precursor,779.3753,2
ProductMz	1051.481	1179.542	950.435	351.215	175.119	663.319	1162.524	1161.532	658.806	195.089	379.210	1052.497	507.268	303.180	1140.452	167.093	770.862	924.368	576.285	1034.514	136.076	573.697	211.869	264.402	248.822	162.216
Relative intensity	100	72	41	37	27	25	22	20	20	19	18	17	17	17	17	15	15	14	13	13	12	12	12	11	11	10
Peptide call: IAGHQTSAESWGTGR [about even] / LAGHQTSAESWGTGR [about even]
These differ only by I and L, which have the same mass.
Measured neutral mass: 1556.736 Da
Peak labels under the best match: GH-CO internal = 167.093, y1 = 175.119, GH internal = 195.089, a4 = 351.215, b4 = 379.210, b5 = 507.268, y5 = 576.285, y12(2+) = 658.806, y6 = 663.319, precursor-NH3(2+) = 770.862, y9 = 950.435, y10 = 1051.481, y11-H2O = 1161.532, y11-NH3 = 1162.524, y11 = 1179.542

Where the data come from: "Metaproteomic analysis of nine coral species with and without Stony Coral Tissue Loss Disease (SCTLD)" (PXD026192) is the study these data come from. Recorded for this sample: organism: Pseudodiploria strigosa; material: coral nubbin (tissue with skeleton). The enzyme used for digestion was trypsin. Analysis was carried out on Orbitrap Fusion Lumos.